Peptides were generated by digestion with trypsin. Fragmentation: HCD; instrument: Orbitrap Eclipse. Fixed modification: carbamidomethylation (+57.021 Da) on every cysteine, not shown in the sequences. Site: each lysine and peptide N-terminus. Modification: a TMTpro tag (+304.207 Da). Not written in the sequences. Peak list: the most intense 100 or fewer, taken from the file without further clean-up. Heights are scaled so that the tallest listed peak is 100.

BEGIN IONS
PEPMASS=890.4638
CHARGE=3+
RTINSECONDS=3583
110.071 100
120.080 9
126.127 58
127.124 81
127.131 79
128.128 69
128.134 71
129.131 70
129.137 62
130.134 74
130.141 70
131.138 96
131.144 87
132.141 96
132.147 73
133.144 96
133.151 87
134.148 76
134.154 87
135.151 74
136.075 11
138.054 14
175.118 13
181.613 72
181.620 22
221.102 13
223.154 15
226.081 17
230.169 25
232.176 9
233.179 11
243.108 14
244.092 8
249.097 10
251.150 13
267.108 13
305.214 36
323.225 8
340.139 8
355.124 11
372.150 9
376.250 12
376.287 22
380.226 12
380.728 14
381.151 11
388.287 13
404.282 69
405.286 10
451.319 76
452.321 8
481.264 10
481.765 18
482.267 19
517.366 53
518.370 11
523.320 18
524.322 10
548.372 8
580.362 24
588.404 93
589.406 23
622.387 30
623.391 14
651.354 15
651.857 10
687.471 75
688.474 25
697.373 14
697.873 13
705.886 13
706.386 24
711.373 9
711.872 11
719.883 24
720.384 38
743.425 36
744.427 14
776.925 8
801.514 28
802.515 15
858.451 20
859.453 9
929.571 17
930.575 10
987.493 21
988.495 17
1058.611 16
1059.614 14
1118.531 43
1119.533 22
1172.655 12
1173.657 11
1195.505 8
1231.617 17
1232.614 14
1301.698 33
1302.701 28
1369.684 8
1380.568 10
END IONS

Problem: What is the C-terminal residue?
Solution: Residue: lysine (K).

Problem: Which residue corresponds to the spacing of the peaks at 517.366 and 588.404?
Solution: The distance between the peaks is 71.038, which fits the residue mass of alanine (A), 71.037.

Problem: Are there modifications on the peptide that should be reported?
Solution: Nope.

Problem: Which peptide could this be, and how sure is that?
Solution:
1. VLAVNQENEHLMEDYEK, probability 99%

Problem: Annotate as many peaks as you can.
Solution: 110.071 (immonium H), 126.127 (reporter), 127.124 (reporter), 127.131 (reporter), 128.128 (reporter), 128.134 (reporter), 129.131 (reporter), 129.137 (reporter), 130.134 (reporter), 130.141 (reporter), 131.138 (reporter), 131.144 (reporter), 132.141 (reporter), 132.147 (reporter), 133.144 (reporter), 133.151 (reporter), 134.148 (reporter), 134.154 (reporter), 135.151 (reporter), 136.075 (immonium Y), 223.154 (int(HL-CO)), 226.081 (int(EN-H2O)), 243.108 (int(NQ)), 244.092 (int(EN)), 249.097 (int(EH-H2O)), 251.150 (int(HL)), 267.108 (int(EH)), 305.214 (whole tag), 372.150 (int(NQE)), 376.287 (a1), 381.151 (int(NEH)), 404.282 (b1), 405.286 (b1+i), 451.319 (y1), 452.321 (y1+i), 517.366 (b2), 518.370 (b2+i), 580.362 (y2), 588.404 (b3), 589.406 (b3+i), 687.471 (b4), 688.474 (b4+i), 711.373 (b10-NH3²⁺), 711.872 (b10-NH3²⁺+i), 719.883 (b10²⁺), 720.384 (b10²⁺+i), 743.425 (y3), 744.427 (y3+i), 801.514 (b5), 802.515 (b5+i), 858.451 (y4), 859.453 (y4+i), 929.571 (b6), 930.575 (b6+i), 987.493 (y5), 988.495 (y5+i), 1058.611 (b7), 1059.614 (b7+i), 1118.531 (y6), 1119.533 (y6+i), 1172.655 (b8), 1173.657 (b8+i), 1231.617 (y7), 1232.614 (y7+i), 1301.698 (b9), 1302.701 (b9+i)

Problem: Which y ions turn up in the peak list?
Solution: y1, y2, y3, y4, y5, y6 and y7.

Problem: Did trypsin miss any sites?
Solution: It has none.